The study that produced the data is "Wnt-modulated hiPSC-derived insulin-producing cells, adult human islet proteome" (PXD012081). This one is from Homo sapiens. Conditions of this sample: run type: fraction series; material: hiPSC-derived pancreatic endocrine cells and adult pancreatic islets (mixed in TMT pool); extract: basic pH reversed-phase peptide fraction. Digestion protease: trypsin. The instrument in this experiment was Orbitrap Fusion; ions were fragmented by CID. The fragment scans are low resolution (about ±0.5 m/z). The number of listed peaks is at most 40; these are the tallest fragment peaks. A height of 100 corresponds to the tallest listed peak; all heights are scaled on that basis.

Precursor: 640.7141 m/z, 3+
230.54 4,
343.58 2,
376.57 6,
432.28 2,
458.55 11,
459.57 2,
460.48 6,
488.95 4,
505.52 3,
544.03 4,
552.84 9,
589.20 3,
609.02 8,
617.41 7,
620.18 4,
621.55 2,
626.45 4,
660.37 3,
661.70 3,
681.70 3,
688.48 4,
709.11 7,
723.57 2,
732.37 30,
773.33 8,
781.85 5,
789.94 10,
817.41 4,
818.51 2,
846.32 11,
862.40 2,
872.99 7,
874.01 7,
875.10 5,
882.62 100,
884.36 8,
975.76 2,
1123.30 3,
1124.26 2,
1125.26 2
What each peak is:
  376.57 y1
  505.52 y2
  975.76 y4
  552.84 y5²⁺
  681.70 y7²⁺
  732.37 y8²⁺
  789.94 y9²⁺
  343.58 b1
  458.55 b2
  688.48 b4
  817.41 b5
  773.33 b9²⁺
  459.57 b2 isotope
  818.51 b5 isotope
Ranking:
* [+229.1629]-LDTEEQLK[+229.1629]EK[+229.1629]	0.99
Modified residues: a TMT 6/10/11-plex tag on the N-terminus, a TMT 6/10/11-plex tag on K8 and a TMT 6/10/11-plex tag on K10
Calculated monoisotopic mass: 1919.1184 Da
Bonds covered: 8 of 9
Protein match: Polyribonucleotide nucleotidyltransferase 1, mitochondrial (PNPT1, Q8TCS8)
Residues: 318-327
Taxon: Homo sapiens
Neutral mass: 1919.120 Da